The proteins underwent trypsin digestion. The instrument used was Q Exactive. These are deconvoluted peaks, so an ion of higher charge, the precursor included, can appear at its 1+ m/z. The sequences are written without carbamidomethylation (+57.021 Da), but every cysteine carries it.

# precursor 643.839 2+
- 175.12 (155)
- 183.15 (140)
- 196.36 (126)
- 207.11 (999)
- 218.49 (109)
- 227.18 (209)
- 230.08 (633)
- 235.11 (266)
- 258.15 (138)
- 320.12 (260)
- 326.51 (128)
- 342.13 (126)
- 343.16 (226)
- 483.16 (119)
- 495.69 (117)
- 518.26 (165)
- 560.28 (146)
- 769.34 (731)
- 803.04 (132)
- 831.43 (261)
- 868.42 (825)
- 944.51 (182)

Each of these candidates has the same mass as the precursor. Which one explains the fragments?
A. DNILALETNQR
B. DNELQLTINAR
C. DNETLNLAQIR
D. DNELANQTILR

DNILALETNQR, labeled A. Totals of matched b and y ions: 6 for A, 2 for B, 2 for C and 2 for D.

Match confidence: 99%
Interpreted peaks:
  175.12 y1
  230.08 b2
  343.16 b3
  518.26 y4
  831.43 y7
  944.51 y8